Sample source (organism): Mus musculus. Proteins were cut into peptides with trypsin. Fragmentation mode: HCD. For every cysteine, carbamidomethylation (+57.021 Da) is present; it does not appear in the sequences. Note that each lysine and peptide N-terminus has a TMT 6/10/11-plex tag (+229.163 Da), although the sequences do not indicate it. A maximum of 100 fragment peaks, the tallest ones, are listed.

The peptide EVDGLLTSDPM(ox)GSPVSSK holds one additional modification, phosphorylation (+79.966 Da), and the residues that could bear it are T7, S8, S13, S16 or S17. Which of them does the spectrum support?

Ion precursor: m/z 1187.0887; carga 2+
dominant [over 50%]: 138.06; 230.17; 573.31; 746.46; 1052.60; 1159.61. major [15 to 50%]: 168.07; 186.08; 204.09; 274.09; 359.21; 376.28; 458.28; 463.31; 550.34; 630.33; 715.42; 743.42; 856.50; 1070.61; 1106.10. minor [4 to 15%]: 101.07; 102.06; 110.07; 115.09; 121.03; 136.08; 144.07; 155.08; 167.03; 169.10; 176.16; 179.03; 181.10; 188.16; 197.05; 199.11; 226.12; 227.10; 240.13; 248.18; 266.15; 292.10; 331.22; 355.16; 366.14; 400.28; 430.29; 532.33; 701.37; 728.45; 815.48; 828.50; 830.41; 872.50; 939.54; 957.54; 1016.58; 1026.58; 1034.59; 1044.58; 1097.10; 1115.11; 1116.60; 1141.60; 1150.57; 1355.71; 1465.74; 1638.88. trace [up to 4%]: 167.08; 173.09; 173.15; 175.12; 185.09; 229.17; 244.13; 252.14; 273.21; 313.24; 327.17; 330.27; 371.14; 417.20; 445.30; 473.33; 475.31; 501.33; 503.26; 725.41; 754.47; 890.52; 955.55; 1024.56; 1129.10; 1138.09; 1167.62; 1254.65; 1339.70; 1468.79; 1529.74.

Result: site S13, EVDGLLTSDPM(ox)GS(ph)PVSSK. A modification at S13 accounts for y3 at 550.34 and y5 at 746.46, whereas one at S16 does not. A fit to y2 at 463.31, y3 at 550.34 and y5 at 746.46 is obtained with S13 and not with S17. A modification at S13 accounts for b8 at 1044.58 and b9 at 1159.61, whereas one at S8 does not.

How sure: almost certain
Peak annotations:
y1: 376.28
y2: 463.31
y3: 550.34
y5: 746.46
b1: 359.21
b2: 458.28
b3: 573.31
b4: 630.33
b5: 743.42
b6: 856.50
b7: 957.54
b8: 1044.58
b9: 1159.61
y2-H2O: 445.30
y3-H2O: 532.33
y5-H2O: 728.45
y6-H3PO4: 815.48
y7-H3PO4: 872.50
y9-H3PO4: 1116.60
y9-CH4SO: 1150.57
b5-H2O: 725.41
b7-H2O: 939.54
b9-H2O: 1141.60
b11-CH4SO: 1339.70
b13-H3PO4: 1529.74
a1: 331.22
a2: 430.29
a5: 715.42
a6: 828.50
parent-H3PO4++: 1138.09
int. LTSD: 417.20
E immonium: 102.06
cleaved tag: 230.17